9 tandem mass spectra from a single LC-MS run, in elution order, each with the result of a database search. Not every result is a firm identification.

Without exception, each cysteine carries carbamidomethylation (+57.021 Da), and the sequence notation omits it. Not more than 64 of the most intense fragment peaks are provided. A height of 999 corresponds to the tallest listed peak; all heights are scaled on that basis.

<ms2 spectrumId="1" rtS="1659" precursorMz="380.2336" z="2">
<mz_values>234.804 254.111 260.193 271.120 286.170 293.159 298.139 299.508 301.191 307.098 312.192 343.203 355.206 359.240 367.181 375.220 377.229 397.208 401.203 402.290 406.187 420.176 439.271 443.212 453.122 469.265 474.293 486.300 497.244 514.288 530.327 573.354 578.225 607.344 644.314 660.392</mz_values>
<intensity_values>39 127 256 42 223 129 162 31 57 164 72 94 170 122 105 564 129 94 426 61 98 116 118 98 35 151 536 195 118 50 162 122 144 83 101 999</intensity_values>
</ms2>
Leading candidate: none found

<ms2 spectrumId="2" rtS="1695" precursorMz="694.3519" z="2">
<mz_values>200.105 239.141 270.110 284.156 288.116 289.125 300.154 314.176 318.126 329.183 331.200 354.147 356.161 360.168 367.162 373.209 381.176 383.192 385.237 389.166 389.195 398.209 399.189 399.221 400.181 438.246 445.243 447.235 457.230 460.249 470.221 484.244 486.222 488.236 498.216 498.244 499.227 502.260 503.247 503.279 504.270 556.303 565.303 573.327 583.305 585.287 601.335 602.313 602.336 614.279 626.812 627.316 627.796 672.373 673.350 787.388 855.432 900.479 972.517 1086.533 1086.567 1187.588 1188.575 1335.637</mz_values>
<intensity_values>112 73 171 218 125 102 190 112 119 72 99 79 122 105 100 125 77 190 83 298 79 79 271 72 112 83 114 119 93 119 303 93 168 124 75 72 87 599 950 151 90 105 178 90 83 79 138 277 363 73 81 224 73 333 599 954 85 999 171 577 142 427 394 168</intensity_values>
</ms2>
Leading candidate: no confident match

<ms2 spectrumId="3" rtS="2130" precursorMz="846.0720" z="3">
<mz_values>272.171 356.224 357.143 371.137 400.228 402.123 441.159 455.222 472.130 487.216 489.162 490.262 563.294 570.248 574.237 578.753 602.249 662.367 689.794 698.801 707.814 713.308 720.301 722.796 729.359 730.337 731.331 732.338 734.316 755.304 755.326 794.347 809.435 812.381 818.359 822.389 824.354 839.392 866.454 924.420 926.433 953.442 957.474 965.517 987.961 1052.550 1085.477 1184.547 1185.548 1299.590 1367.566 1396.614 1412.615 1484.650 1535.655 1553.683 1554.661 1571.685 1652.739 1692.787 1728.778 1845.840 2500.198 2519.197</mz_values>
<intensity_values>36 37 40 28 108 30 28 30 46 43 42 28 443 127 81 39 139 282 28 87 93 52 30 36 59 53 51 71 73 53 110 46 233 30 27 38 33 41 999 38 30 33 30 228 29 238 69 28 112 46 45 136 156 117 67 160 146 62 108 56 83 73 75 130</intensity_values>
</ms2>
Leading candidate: no peptide assigned

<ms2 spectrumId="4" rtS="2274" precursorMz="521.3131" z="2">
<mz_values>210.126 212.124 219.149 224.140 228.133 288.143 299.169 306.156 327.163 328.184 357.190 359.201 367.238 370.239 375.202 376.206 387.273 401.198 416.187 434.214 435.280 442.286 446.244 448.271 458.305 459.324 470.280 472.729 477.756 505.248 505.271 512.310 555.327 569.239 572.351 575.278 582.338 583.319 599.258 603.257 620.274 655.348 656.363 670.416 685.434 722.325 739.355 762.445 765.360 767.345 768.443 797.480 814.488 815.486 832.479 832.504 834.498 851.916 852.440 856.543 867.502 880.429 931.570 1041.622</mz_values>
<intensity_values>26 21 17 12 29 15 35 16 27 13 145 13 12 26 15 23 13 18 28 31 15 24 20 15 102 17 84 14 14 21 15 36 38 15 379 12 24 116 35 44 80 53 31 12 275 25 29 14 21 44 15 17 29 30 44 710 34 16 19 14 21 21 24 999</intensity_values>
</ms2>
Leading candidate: no confident match

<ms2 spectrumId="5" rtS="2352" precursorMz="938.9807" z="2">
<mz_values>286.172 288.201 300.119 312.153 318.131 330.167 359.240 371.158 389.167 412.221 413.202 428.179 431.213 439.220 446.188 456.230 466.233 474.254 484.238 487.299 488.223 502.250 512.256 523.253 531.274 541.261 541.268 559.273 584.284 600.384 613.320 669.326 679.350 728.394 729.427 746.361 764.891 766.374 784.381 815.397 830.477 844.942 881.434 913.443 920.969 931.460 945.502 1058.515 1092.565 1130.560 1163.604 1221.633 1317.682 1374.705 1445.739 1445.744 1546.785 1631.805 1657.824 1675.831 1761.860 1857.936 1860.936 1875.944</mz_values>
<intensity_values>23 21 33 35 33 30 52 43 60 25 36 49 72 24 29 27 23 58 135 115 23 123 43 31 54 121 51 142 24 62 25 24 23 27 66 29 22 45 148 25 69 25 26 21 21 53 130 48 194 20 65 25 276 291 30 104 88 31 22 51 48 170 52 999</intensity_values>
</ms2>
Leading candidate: not identified
Seems to contain ions of: LSETAGPGAFDTEIQALR, charge 2, m/z 938.48; its peaks: y2+ 288.20, b3+ 330.17, y3+ 359.24, b4+ 431.21, y4+ 487.30, b5+ 502.25, b6+ 559.27, y5+ 600.38, y6+ 729.43, b9+ 784.38, y7+ 830.48, y8+ 945.50, y9+ 1092.57, y10+ 1163.60, y12+ 1317.68, y13+ 1374.71, y14+ 1445.74, y15+ 1546.79, y16+ 1675.83

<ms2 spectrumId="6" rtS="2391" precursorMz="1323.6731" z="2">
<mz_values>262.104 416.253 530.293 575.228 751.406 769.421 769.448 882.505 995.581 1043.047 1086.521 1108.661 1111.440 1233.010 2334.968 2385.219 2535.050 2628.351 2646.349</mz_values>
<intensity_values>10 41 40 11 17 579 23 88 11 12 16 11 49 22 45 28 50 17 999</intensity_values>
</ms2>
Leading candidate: no confident match

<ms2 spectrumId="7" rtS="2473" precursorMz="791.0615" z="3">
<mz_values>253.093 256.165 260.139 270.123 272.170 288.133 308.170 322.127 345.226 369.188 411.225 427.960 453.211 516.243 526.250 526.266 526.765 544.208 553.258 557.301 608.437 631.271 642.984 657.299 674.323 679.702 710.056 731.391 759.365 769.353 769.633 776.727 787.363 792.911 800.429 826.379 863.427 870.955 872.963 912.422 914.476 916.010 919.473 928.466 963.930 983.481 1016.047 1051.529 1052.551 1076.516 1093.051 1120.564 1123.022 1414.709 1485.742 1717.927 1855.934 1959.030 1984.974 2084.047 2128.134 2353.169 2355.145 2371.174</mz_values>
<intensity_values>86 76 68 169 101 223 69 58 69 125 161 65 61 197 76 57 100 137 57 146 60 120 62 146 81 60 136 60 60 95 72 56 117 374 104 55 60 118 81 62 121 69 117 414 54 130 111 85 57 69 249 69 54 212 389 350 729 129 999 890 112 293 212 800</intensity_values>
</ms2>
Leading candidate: no confident match

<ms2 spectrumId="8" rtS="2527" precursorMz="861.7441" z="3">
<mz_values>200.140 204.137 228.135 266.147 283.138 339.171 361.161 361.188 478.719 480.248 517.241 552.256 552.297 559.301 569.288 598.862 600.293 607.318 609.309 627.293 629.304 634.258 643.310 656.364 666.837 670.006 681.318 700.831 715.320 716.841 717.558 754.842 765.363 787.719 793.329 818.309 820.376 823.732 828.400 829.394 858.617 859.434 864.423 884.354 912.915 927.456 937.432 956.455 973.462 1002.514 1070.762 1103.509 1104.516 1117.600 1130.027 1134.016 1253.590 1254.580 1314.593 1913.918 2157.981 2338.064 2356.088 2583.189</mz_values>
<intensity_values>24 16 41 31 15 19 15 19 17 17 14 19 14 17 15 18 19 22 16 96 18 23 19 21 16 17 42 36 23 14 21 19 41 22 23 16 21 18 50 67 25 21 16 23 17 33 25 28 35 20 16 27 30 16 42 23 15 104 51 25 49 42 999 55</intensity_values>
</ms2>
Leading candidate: no confident match

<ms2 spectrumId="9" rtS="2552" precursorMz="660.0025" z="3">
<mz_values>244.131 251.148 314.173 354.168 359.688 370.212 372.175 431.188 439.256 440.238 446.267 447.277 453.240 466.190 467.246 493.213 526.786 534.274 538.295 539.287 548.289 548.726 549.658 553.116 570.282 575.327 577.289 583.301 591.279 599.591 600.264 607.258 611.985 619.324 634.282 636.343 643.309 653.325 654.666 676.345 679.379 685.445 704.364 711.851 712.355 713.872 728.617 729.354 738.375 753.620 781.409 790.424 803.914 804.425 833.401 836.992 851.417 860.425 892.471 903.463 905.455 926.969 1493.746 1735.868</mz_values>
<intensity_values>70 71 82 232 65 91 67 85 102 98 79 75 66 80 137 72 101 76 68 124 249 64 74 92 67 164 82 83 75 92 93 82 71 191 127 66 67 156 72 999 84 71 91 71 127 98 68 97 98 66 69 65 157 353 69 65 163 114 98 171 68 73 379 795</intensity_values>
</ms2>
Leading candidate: unidentified

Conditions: The material is from Caulobacter vibrioides NA1000. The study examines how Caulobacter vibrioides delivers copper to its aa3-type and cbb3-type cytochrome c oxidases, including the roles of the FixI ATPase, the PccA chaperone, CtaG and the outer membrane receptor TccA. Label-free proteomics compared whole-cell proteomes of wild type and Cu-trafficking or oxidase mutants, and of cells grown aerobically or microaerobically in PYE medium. Experimental condition: strain: NA1000; material: whole cells. The proteins were cleaved with trypsin. Instrument for these spectra: timsTOF Pro.